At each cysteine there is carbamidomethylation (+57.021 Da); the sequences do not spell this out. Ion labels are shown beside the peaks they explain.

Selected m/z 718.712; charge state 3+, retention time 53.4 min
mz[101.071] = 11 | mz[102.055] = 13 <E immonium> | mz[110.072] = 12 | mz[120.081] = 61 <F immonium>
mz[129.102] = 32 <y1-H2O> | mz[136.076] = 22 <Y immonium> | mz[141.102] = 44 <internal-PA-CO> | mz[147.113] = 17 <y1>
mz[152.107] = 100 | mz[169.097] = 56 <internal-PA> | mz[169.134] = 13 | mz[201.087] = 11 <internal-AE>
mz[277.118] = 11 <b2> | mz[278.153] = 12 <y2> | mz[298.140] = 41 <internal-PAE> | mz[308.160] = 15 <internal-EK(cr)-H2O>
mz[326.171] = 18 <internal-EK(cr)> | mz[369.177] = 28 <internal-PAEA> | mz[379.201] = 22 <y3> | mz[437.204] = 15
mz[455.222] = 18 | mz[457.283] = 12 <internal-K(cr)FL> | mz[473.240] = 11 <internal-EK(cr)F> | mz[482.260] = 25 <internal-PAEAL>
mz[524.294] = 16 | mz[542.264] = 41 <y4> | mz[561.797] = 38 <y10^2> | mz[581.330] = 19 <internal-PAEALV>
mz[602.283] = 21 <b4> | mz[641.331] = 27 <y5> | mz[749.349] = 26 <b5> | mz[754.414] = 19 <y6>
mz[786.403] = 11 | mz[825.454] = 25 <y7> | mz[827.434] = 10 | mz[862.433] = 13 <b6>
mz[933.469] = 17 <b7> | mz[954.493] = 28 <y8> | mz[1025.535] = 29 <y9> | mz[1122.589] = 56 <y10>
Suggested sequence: FEEK(cr)FLAVPAEALVYTMK
Match probability: 0.99
Lower-ranked matches: -
PTMs: crotonylation on K4
Species: Escherichia coli
Observed mass: 2153.114 Da

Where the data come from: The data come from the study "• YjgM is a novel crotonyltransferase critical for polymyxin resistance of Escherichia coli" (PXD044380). Origin (species): Escherichia coli. Experimental condition: material: whole-cell protein; genotype: wild type; extract: crotonyl-lysine peptide enrichment. Digestion of the proteins employed trypsin. Acquisition: HCD on Q Exactive.